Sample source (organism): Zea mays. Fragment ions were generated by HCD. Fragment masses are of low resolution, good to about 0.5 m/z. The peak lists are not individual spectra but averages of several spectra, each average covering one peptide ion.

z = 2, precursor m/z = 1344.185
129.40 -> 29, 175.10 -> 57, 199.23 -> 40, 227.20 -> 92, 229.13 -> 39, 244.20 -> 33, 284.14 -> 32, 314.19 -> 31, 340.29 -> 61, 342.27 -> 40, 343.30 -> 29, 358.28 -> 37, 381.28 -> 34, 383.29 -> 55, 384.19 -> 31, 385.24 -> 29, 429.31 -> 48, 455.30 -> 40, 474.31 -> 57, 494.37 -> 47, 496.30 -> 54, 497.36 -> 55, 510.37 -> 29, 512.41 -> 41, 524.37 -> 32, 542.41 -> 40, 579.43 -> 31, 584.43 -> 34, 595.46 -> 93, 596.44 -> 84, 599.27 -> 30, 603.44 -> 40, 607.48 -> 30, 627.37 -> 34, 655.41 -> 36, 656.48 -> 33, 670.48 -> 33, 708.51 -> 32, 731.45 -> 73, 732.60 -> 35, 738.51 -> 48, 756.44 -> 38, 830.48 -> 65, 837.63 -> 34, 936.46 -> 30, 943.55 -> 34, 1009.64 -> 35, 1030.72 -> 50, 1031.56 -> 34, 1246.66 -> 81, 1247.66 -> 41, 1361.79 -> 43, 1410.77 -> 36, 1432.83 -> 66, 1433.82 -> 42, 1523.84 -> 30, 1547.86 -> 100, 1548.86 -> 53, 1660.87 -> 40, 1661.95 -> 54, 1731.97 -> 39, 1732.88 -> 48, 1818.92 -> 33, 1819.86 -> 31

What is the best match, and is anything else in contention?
{"ILLLDEATSALDADSESIVQEALDR": "almost certain"}

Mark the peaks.
175.10 = y1 | 474.31 = y4 | 603.44 = y5 | 731.45 = y6 | 830.48 = y7 | 943.55 = y8 | 1030.72 = y9 | 1246.66 = y11 | 1361.79 = y12 | 1432.83 = y13 | 1547.86 = y14 | 1660.87 = y15 | 1731.97 = y16 | 1818.92 = y17 | 227.20 = b2 | 340.29 = b3 | 1009.64 = b10-H2O | 199.23 = a2 | 732.60 = y6 isotope | 1031.56 = y9 isotope | 1247.66 = y11 isotope | 1433.82 = y13 isotope | 1548.86 = y14 isotope | 1732.88 = y16 isotope | 1819.86 = y17 isotope

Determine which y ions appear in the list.
y1, y4, y5, y6, y7, y8, y9, y11, y12, y13, y14, y15, y16 and y17.

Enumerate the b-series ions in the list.
b2 and b3.